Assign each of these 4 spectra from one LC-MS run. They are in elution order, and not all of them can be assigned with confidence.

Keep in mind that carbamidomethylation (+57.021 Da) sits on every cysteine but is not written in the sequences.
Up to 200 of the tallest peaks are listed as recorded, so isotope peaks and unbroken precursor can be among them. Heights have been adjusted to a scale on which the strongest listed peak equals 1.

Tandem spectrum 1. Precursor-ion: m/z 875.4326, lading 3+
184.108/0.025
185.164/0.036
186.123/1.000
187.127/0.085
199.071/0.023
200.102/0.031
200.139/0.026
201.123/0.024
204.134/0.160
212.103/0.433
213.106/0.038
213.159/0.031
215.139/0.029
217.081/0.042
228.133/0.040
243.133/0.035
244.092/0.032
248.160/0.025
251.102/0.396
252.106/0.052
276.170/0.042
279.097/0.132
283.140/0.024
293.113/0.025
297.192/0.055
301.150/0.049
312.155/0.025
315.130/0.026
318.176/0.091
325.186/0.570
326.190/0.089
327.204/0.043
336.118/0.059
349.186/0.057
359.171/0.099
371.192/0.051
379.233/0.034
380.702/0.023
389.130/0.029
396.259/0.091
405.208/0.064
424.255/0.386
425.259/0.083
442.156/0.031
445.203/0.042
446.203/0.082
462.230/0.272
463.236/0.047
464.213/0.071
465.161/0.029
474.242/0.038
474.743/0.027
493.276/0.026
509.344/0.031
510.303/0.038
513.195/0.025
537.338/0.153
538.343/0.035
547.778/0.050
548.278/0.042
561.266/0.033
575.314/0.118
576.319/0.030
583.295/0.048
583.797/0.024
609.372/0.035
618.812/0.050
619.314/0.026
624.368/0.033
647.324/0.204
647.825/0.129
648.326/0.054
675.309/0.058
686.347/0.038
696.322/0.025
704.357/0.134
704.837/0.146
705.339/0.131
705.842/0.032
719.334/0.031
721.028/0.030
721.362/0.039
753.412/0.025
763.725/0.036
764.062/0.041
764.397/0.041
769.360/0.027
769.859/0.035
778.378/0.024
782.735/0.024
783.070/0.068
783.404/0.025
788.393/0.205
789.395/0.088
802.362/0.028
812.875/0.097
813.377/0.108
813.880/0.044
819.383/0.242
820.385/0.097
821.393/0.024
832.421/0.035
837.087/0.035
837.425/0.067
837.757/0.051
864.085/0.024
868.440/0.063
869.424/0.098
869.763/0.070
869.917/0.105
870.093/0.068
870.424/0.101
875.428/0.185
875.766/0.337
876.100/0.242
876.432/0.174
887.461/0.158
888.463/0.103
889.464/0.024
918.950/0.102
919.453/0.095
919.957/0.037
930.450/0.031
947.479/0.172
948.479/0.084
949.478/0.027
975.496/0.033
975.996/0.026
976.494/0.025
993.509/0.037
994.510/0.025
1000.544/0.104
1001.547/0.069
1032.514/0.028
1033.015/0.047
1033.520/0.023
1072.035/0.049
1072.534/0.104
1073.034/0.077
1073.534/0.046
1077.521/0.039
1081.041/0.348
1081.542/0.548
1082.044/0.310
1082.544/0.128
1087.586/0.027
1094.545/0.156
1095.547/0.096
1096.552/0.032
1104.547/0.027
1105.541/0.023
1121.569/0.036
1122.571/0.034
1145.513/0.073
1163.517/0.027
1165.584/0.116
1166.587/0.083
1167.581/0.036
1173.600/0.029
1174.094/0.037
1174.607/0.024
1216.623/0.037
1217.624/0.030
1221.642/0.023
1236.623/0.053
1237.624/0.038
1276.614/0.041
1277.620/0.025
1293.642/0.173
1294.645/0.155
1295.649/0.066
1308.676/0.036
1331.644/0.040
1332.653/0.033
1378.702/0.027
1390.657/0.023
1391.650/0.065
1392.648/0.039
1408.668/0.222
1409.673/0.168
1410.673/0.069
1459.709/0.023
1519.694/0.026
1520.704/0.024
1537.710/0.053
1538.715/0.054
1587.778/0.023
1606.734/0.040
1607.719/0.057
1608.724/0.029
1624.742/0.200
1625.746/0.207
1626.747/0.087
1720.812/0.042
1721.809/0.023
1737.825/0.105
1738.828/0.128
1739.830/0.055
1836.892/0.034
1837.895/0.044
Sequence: DYGKPNIVISEN[Deamidated]GAAFKDEIGSNGK
How sure: very strong
Calculated mass: 2623.2766 Da
Precursor error: -0.2 ppm
Protein's organism: Acetivibrio thermocellus
Peak assignments:
m/z 186.12: y(2)-H2O
m/z 325.19: int PNI
m/z 1081.54: y(21)++ isotope
m/z 212.10: int PN
m/z 251.10: a(2)
m/z 424.26: int PNIV
m/z 1081.04: y(21)++
m/z 875.77: precursor+++ isotope
m/z 1082.04: y(21)++ 2nd isotope
m/z 462.23: y(5)
m/z 819.38: y(8)
m/z 876.10: precursor+++ 2nd isotope
m/z 1408.67: y(14)
m/z 1625.75: y(16) isotope
m/z 788.39: b(7)
m/z 647.32: y(13)++
m/z 1624.74: y(16)
m/z 875.43: precursor+++
m/z 876.43: precursor+++ 3rd isotope
m/z 1293.64: y(13)
m/z 947.48: y(9)
m/z 1409.67: y(14) isotope
m/z 204.13: y(2)
m/z 887.46: b(8)
m/z 1094.55: y(10)
m/z 1294.65: y(13) isotope
m/z 537.34: int PNIVI
m/z 704.84: y(14)++
m/z 704.36: y(7)
m/z 279.10: b(2)
m/z 705.34: y(14)++ isotope
m/z 647.83: y(13)++ isotope
m/z 1738.83: y(17) isotope
m/z 1082.54: y(21)++ 3rd isotope
m/z 575.31: y(6)
m/z 1165.58: y(11)
m/z 813.38: y(16)++ isotope
m/z 1737.83: y(17)
m/z 1000.54: b(9)
m/z 1072.53: y(21)-NH3++
m/z 888.46: b(8) isotope
m/z 918.95: y(18)++
m/z 869.42: y(17)++
m/z 812.88: y(16)++
m/z 820.39: y(8) isotope
m/z 1095.55: y(10) isotope
m/z 919.45: y(18)++ isotope
m/z 318.18: y(3)
m/z 326.19: int PNI isotope
m/z 789.40: b(7) isotope
m/z 1626.75: y(16) 2nd isotope
m/z 187.13: y(2)-H2O isotope
m/z 948.48: y(9) isotope
m/z 425.26: int PNIV isotope
m/z 1166.59: y(11) isotope
m/z 446.20: b(4)-H2O
m/z 1073.03: y(21)-NH3++ isotope
m/z 464.21: b(4)
m/z 1410.67: y(14) 2nd isotope
m/z 1001.55: b(9) isotope
m/z 837.43: y(24)+++ isotope
m/z 1295.65: y(13) 2nd isotope
m/z 1391.65: y(14)-NH3
m/z 405.21: y(4)
m/z 336.12: b(3)
m/z 675.31: b(6)
m/z 349.19: int YGK
m/z 1607.72: y(16)-NH3
m/z 1739.83: y(17) 2nd isotope
m/z 648.33: y(13)++ 2nd isotope
m/z 1538.72: y(15) isotope
m/z 1236.62: y(12)
m/z 1537.71: y(15)
m/z 252.11: a(2) isotope
m/z 837.76: y(24)+++ 2nd isotope
m/z 547.78: y(10)++
m/z 618.81: y(12)++
m/z 1072.04: y(21)-H2O++
m/z 301.15: y(3)-NH3
m/z 583.30: y(11)++
m/z 1033.02: y(20)++ isotope
m/z 463.24: y(5) isotope
m/z 1073.53: y(21)-NH3++ 2nd isotope
m/z 813.88: y(16)++ 2nd isotope
m/z 1837.90: y(18) isotope
m/z 327.20: int NIV
m/z 217.08: int SE
m/z 445.20: y(5)-NH3
m/z 1720.81: y(17)-NH3
m/z 548.28: y(10)++ isotope
m/z 276.17: int FK
m/z 764.06: y(22)+++ isotope
m/z 1276.61: y(13)-NH3
m/z 764.40: y(22)+++ 2nd isotope
m/z 228.13: int NI
m/z 1331.64: b(12)
m/z 1606.73: y(16)-H2O
m/z 1077.52: y(10)-NH3
m/z 1392.65: y(14)-NH3 isotope
m/z 213.11: int PN isotope
m/z 474.24: y(9)++
m/z 686.35: y(7)-H2O
m/z 1237.62: y(12) isotope
m/z 1174.09: y(23)++ isotope
m/z 1216.62: b(11)
m/z 919.96: y(18)++ 2nd isotope
m/z 763.73: y(22)+++
m/z 1167.58: y(11) 2nd isotope
m/z 185.16: int IV-CO
m/z 243.13: int EI
m/z 769.86: y(15)++ isotope
m/z 837.09: y(24)+++
m/z 538.34: int PNIVI isotope
m/z 1836.89: y(18)
m/z 624.37: int PNIVIS
m/z 975.50: y(19)++
m/z 561.27: b(5)
m/z 1332.65: b(12) isotope
m/z 244.09: int N[Deamidated]GA
m/z 705.84: y(14)++ 2nd isotope
m/z 1096.55: y(10) 2nd isotope
m/z 930.45: y(9)-NH3
m/z 200.10: int GAA
m/z 213.16: int IV
m/z 576.32: y(6) isotope
m/z 1217.62: b(11) isotope
m/z 215.14: int EI-CO
m/z 1608.72: y(16)-NH3 isotope
m/z 1173.60: y(23)++
m/z 389.13: int SEN[Deamidated]G
m/z 802.36: y(8)-NH3
m/z 1032.51: y(20)++
m/z 1087.59: b(10)
m/z 769.36: y(15)++
m/z 949.48: y(9) 2nd isotope
m/z 474.74: y(9)++ isotope
m/z 976.00: y(19)++ isotope
m/z 315.13: int N[Deamidated]GAA
m/z 200.14: int NI-CO
m/z 619.31: y(12)++ isotope
m/z 1519.69: y(15)-H2O
m/z 976.49: y(19)++ 2nd isotope
m/z 184.11: int PN-CO
m/z 1277.62: y(13)-NH3 isotope
m/z 696.32: y(14)-NH3++
m/z 1520.70: y(15)-H2O isotope
m/z 889.46: b(8) 2nd isotope
m/z 583.80: y(11)++ isotope
m/z 821.39: y(8) 2nd isotope
m/z 201.12: int IS
m/z 782.74: y(23)+++
m/z 1459.71: b(14)
m/z 1721.81: y(17)-NH3 isotope
m/z 1033.52: y(20)++ 2nd isotope
m/z 1390.66: y(14)-H2O
m/z 199.07: int SE-H2O

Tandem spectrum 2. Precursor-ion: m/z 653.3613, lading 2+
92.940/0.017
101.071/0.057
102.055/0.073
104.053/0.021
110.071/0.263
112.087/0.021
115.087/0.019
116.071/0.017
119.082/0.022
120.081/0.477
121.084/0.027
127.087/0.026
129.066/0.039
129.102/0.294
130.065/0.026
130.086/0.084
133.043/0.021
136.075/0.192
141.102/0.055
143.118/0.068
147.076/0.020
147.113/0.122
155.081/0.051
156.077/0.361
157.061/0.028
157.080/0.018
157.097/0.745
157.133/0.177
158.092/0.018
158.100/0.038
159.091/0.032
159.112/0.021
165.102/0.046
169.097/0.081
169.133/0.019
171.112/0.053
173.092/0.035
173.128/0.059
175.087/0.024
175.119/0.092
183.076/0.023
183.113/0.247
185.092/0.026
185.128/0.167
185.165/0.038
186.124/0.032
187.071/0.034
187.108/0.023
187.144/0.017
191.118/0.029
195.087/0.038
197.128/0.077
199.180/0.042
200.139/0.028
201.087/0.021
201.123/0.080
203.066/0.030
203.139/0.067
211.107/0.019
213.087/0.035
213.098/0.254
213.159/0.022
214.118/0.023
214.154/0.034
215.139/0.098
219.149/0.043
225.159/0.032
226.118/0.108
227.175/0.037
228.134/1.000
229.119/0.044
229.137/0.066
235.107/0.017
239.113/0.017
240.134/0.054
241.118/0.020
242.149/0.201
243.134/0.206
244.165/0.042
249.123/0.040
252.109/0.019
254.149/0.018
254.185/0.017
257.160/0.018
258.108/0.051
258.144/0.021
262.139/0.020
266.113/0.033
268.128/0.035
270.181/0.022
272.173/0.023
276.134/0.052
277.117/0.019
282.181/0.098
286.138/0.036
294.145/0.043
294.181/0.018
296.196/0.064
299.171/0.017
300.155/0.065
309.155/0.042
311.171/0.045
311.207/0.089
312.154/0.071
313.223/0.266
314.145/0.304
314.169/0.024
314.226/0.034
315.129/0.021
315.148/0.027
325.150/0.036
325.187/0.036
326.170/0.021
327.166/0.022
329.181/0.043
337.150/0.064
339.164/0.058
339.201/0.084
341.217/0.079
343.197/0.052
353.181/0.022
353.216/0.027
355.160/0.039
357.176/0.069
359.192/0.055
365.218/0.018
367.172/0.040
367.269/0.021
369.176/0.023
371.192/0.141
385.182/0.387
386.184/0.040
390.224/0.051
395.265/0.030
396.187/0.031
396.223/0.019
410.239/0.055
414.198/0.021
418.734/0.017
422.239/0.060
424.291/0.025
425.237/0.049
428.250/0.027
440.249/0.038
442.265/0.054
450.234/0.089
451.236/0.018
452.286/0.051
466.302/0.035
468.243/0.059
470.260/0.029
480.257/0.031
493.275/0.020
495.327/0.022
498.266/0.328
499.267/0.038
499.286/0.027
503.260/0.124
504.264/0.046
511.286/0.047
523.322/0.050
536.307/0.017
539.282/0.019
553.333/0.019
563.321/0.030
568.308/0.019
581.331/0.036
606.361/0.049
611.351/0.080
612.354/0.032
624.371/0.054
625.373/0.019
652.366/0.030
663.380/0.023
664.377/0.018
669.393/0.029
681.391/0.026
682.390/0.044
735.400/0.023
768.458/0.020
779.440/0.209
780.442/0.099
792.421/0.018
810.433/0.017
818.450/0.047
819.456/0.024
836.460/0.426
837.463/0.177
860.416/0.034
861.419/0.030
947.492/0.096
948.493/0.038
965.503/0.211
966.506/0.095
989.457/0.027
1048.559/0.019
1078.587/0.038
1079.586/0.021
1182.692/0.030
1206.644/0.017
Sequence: VGALEGPAIIATGH
How sure: very strong
Calculated mass: 1304.7089 Da
Precursor error: -0.6 ppm
Protein's organism: Methanothermobacter thermautotrophicus
Termini: one end was not made by the enzyme
Peak assignments:
m/z 228.13: b(3)
m/z 157.10: b(2)
m/z 836.46: y(9)
m/z 385.18: y(4)
m/z 156.08: y(1)
m/z 498.27: y(5)
m/z 314.15: y(3)
m/z 129.10: a(2)
m/z 313.22: a(4)
m/z 110.07: imm. H
m/z 213.10: y(2)
m/z 965.50: y(10)
m/z 779.44: y(8)
m/z 243.13: int LE
m/z 242.15: int GAL
m/z 837.46: y(9) isotope
m/z 157.13: int AL-CO
m/z 185.13: int AL
m/z 371.19: int GALE
m/z 226.12: int GPA
m/z 780.44: y(8) isotope
m/z 282.18: int PAI
m/z 215.14: int LE-CO
m/z 947.49: y(10)-H2O
m/z 966.51: y(10) isotope
m/z 339.20: int GPAI
m/z 169.10: int PA
m/z 611.35: y(6)
m/z 341.22: b(4)
m/z 102.06: imm. E
m/z 229.14: b(3) isotope
m/z 300.16: int LEG
m/z 101.07: int GA-CO
m/z 141.10: int PA-CO
m/z 442.27: a(5)
m/z 343.20: int IATG
m/z 155.08: int GP
m/z 390.22: y(8)++
m/z 818.45: y(9)-H2O
m/z 682.39: y(7)
m/z 199.18: int II-CO
m/z 386.18: y(4) isotope
m/z 367.17: y(4)-H2O
m/z 129.07: int GA
m/z 355.16: int EGPA
m/z 158.10: b(2) isotope
m/z 499.27: y(5) isotope
m/z 1078.59: y(11)
m/z 195.09: y(2)-H2O
m/z 948.49: y(10)-H2O isotope
m/z 227.18: int II
m/z 173.09: int AT
m/z 466.30: int PAIIA
m/z 314.23: a(4) isotope
m/z 187.07: int EG
m/z 612.35: y(6) isotope
m/z 480.26: y(5)-H2O
m/z 395.27: int PAII
m/z 470.26: b(5)
m/z 200.14: a(3)
m/z 127.09: int GP-CO
m/z 314.17: int ALE
m/z 819.46: y(9)-H2O isotope
m/z 1079.59: y(11) isotope
m/z 157.08: y(1) isotope
m/z 1206.64: y(13)
m/z 418.73: y(9)++

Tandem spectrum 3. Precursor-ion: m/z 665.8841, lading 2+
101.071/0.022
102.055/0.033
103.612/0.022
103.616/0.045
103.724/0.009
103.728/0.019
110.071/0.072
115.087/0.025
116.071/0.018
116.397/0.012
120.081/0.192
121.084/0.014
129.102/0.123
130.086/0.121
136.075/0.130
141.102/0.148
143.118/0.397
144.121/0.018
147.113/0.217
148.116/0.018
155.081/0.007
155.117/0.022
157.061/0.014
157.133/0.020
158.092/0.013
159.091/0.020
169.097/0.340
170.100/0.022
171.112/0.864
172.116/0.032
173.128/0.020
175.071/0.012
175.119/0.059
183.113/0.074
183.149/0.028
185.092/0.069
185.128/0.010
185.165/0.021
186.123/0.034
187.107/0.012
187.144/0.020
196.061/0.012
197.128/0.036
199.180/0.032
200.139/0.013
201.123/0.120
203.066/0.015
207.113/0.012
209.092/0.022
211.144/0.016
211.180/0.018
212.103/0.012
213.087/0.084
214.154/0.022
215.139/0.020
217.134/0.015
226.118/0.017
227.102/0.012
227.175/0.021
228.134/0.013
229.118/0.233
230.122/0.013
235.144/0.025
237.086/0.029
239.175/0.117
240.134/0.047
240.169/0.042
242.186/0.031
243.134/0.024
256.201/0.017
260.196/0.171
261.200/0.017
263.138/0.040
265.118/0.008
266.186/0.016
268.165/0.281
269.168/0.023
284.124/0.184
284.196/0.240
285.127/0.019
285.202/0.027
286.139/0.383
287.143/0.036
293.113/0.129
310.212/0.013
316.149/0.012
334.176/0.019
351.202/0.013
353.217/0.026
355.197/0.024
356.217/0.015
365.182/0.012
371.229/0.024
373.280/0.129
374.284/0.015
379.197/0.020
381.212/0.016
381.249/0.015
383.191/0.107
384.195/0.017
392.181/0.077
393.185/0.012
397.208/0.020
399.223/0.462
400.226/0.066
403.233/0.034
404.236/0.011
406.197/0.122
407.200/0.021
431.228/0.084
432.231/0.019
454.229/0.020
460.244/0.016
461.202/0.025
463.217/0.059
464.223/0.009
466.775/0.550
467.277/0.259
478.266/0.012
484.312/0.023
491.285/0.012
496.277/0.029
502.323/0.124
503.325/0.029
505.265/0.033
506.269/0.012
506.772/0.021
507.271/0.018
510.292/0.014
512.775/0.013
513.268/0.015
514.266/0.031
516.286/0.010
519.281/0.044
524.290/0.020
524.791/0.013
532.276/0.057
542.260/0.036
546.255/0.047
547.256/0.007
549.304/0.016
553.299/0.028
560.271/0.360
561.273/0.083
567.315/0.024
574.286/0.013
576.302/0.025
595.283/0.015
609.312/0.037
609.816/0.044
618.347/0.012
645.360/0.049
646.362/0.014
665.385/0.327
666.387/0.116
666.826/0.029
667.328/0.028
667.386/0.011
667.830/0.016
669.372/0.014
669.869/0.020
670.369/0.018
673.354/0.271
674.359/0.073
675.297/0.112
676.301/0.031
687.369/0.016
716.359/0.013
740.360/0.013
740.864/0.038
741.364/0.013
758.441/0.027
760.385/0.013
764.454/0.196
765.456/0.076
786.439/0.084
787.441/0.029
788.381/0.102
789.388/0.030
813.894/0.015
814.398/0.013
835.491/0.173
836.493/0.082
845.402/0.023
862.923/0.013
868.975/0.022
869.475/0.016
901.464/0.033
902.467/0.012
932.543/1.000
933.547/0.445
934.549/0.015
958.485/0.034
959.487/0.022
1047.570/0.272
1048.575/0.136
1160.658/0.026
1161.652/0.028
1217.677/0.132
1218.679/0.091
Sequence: LGLDPAVYEILK
How sure: very strong
Calculated mass: 1329.7544 Da
Precursor error: -0.6 ppm
Protein's organism: Tepidimicrobium xylanilyticum
Termini: one end was not made by the enzyme
Peak assignments:
m/z 932.54: y(8)
m/z 171.11: b(2)
m/z 466.78: y(8)++
m/z 399.22: b(4)
m/z 933.55: y(8) isotope
m/z 143.12: a(2)
m/z 286.14: int GLD
m/z 560.27: int PAVYE
m/z 169.10: int PA
m/z 268.17: int PAV
m/z 1047.57: y(9)
m/z 673.35: int PAVYEI
m/z 467.28: y(8)++ isotope
m/z 284.20: b(3)
m/z 229.12: int LD
m/z 147.11: y(1)
m/z 764.45: y(6)
m/z 284.12: int DPA
m/z 835.49: y(7)
m/z 260.20: y(2)
m/z 141.10: int PA-CO
m/z 1048.58: y(9) isotope
m/z 1217.68: y(11)
m/z 136.08: imm. Y
m/z 373.28: y(3)
m/z 293.11: int YE
m/z 502.32: y(4)
m/z 129.10: y(1)-H2O
m/z 406.20: int YEI
m/z 130.09: y(1)-NH3
m/z 201.12: int LD-CO
m/z 383.19: int GLDP
m/z 1218.68: y(11) isotope
m/z 213.09: int DP
m/z 431.23: int PAVY
m/z 561.27: int PAVYE isotope
m/z 836.49: y(7) isotope
m/z 392.18: int VYE
m/z 765.46: y(6) isotope
m/z 674.36: int PAVYEI isotope
m/z 185.09: int DP-CO
m/z 400.23: b(4) isotope
m/z 463.22: int AVYE
m/z 519.28: int YEIL
m/z 263.14: int VY
m/z 287.14: int GLD isotope
m/z 958.49: b(9)
m/z 505.27: int VYEI
m/z 102.06: imm. E
m/z 199.18: int IL-CO
m/z 172.12: b(2) isotope
m/z 242.19: y(2)-H2O
m/z 496.28: b(5)
m/z 503.33: y(4) isotope
m/z 1161.65: y(10) isotope
m/z 285.20: b(3) isotope
m/z 1160.66: y(10)
m/z 235.14: int VY-CO
m/z 243.13: int EI
m/z 371.23: a(4)
m/z 567.32: b(6)
m/z 269.17: int PAV isotope
m/z 484.31: y(4)-H2O
m/z 959.49: b(9) isotope
m/z 170.10: int PA isotope
m/z 227.18: int IL
m/z 407.20: int YEI isotope
m/z 397.21: int LDPA
m/z 215.14: int EI-CO
m/z 524.29: y(9)++
m/z 432.23: int PAVY isotope
m/z 285.13: int DPA isotope
m/z 334.18: int AVY
m/z 148.12: y(1) isotope
m/z 144.12: a(2) isotope
m/z 384.20: int GLDP isotope
m/z 261.20: y(2) isotope
m/z 256.20: a(3)
m/z 549.30: b(6)-H2O
m/z 381.21: b(4)-H2O
m/z 266.19: b(3)-H2O
m/z 934.55: y(8) 2nd isotope
m/z 374.28: y(3) isotope
m/z 356.22: int EIL
m/z 230.12: int LD isotope
m/z 524.79: y(9)++ isotope
m/z 478.27: b(5)-H2O
m/z 393.19: int VYE isotope
m/z 506.27: int VYEI isotope
m/z 464.22: int AVYE isotope
m/z 265.12: int YE-CO

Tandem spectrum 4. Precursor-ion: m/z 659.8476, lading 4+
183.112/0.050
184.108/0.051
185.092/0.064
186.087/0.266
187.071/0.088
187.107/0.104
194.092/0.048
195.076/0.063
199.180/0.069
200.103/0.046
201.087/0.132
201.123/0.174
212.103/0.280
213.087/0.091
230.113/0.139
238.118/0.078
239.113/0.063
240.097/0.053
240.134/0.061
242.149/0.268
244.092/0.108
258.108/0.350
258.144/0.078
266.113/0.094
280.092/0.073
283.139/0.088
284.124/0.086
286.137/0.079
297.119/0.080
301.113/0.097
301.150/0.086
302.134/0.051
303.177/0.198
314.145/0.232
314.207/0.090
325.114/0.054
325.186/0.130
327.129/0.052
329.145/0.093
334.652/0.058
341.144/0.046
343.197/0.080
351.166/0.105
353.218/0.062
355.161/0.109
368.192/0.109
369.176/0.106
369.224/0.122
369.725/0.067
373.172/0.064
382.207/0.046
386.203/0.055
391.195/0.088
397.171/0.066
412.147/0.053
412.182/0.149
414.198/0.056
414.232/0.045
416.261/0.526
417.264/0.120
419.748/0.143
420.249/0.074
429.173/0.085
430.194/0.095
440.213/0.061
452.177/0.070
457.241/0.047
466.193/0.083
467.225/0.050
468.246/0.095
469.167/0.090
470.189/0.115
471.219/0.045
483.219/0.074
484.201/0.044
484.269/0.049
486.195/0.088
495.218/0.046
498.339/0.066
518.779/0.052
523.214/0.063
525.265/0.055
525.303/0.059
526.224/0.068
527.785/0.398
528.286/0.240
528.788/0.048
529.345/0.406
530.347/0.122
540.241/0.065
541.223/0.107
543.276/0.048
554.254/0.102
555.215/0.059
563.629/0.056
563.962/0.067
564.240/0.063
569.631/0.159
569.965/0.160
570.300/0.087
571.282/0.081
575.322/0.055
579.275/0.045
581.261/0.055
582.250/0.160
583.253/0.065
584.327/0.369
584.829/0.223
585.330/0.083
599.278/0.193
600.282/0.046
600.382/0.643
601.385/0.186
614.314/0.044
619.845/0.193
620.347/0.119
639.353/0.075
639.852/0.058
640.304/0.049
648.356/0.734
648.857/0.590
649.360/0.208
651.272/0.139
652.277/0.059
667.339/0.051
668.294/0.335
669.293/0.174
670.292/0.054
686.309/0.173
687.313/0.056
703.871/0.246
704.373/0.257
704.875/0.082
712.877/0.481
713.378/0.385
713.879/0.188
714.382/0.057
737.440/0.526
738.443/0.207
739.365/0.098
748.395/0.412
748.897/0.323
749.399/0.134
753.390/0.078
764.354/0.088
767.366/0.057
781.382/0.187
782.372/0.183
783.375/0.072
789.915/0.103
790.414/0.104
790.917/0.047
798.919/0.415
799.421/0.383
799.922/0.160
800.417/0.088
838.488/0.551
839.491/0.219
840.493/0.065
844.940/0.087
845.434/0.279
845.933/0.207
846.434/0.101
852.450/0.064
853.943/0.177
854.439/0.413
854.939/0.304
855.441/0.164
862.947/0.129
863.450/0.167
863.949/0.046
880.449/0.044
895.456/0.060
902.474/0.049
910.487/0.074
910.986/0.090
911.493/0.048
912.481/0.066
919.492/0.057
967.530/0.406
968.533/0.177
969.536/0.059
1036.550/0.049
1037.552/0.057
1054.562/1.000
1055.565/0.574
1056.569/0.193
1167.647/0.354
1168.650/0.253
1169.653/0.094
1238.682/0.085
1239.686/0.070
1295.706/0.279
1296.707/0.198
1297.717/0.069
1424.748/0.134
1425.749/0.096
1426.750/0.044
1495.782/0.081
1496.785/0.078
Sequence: NAQDGISLIQTAEGALSETHAILQR
How sure: moderate
Peak assignments:
m/z 1054.56: y(9)
m/z 648.36: y(12)++
m/z 600.38: y(5)
m/z 648.86: y(12)++ isotope
m/z 1055.57: y(9) isotope
m/z 838.49: y(7)
m/z 416.26: y(3)
m/z 737.44: y(6)
m/z 712.88: y(13)++
m/z 798.92: y(15)++
m/z 854.44: y(16)-NH3++
m/z 748.40: y(14)++
m/z 529.35: y(4)
m/z 967.53: y(8)
m/z 527.79: y(9)++
m/z 713.38: y(13)++ isotope
m/z 799.42: y(15)++ isotope
m/z 584.33: y(10)++
m/z 1167.65: y(10)
m/z 258.11: int AEG
m/z 668.29: b(7)-H2O
m/z 748.90: y(14)++ isotope
m/z 854.94: y(16)-NH3++ isotope
m/z 212.10: int QT-H2O
m/z 1295.71: y(12)
m/z 242.15: int IQ
m/z 186.09: b(2)
m/z 704.37: y(13)-H2O++ isotope
m/z 1168.65: y(10) isotope
m/z 703.87: y(13)-H2O++
m/z 528.29: y(9)++ isotope
m/z 314.15: b(3)
m/z 584.83: y(10)++ isotope
m/z 839.49: y(7) isotope
m/z 649.36: y(12)++ 2nd isotope
m/z 738.44: y(6) isotope
m/z 303.18: y(2)
m/z 1296.71: y(12) isotope
m/z 1056.57: y(9) 2nd isotope
m/z 619.85: y(11)++
m/z 599.28: b(6)
m/z 713.88: y(13)++ 2nd isotope
m/z 781.38: b(8)-H2O
m/z 601.39: y(5) isotope
m/z 782.37: b(8)-NH3
m/z 968.53: y(8) isotope
m/z 853.94: y(16)-H2O++
m/z 669.29: b(7)-H2O isotope
m/z 201.12: int IS
m/z 686.31: b(7)
m/z 863.45: y(16)++ isotope
m/z 855.44: y(16)-NH3++ 2nd isotope
m/z 582.25: b(6)-NH3
m/z 799.92: y(15)++ 2nd isotope
m/z 419.75: y(7)++
m/z 230.11: int QT
m/z 749.40: y(14)++ 2nd isotope
m/z 1424.75: y(13)
m/z 201.09: int AE
m/z 325.19: int IQT-H2O
m/z 862.95: y(16)++
m/z 530.35: y(4) isotope
m/z 369.22: y(6)++
m/z 417.26: y(3) isotope
m/z 620.35: y(11)++ isotope
m/z 244.09: int QD
m/z 790.41: y(15)-H2O++ isotope
m/z 789.92: y(15)-H2O++
m/z 301.11: int QDG
m/z 1425.75: y(13) isotope
m/z 430.19: int QTAE
m/z 1169.65: y(10) 2nd isotope
m/z 329.15: int AEGA
m/z 469.17: b(5)-NH3
m/z 910.99: y(17)-H2O++ isotope
m/z 314.21: int ISL
m/z 800.42: y(15)++ 3rd isotope
m/z 486.20: b(5)
m/z 283.14: int QTA-H2O
m/z 187.07: int EG
m/z 284.12: int TAE-H2O
m/z 301.15: int QTA
m/z 1238.68: y(11)
m/z 429.17: b(4)
m/z 585.33: y(10)++ 2nd isotope
m/z 704.88: y(13)-H2O++ 2nd isotope
m/z 571.28: a(6)
m/z 1495.78: y(14)
m/z 297.12: b(3)-NH3
m/z 343.20: int IQT
m/z 286.14: int DGI
m/z 258.14: int GIS
m/z 1496.79: y(14) isotope
m/z 639.35: y(12)-H2O++
m/z 420.25: y(7)++ isotope
m/z 910.49: y(17)-H2O++
m/z 783.38: b(8)-NH3 isotope
m/z 1239.69: y(11) isotope
m/z 1297.72: y(12) 2nd isotope
m/z 369.73: y(6)++ isotope
m/z 912.48: b(9)
m/z 583.25: b(6)-NH3 isotope
m/z 840.49: y(7) 2nd isotope
m/z 373.17: int DGIS
m/z 239.11: int TH
m/z 240.13: int GIS-H2O
m/z 895.46: b(9)-NH3
m/z 969.54: y(8) 2nd isotope
m/z 639.85: y(12)-H2O++ isotope
m/z 919.49: y(17)++
m/z 1037.55: y(9)-H2O isotope
m/z 714.38: y(13)++ 3rd isotope
m/z 687.31: b(7) isotope
m/z 414.20: int QDGI
m/z 575.32: y(10)-H2O++
m/z 670.29: b(7)-H2O 2nd isotope
m/z 240.10: int AEG-H2O
m/z 412.15: b(4)-NH3
m/z 518.78: y(9)-H2O++
m/z 302.13: int TAE
m/z 183.11: int IS-H2O
m/z 1036.55: y(9)-H2O
m/z 484.27: y(8)++
m/z 911.49: y(17)-H2O++ 2nd isotope
m/z 528.79: y(9)++ 2nd isotope
m/z 790.92: y(15)-H2O++ 2nd isotope
m/z 200.10: int AQ
m/z 863.95: y(16)++ 2nd isotope
m/z 600.28: b(6) isotope
m/z 414.23: int IQTA
m/z 1426.75: y(13) 2nd isotope

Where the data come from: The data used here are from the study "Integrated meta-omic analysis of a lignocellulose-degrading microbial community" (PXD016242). Experimental condition: organism: SEM1b microbial consortium (Ruminiclostridium thermocellum, Coprothermobacter proteolyticus, Methanothermobacter thermautotrophicus and others); material: cells from culture; medium: spruce cellulose medium; time: 18 h. The protease here was trypsin. Acquired on Q Exactive with HCD.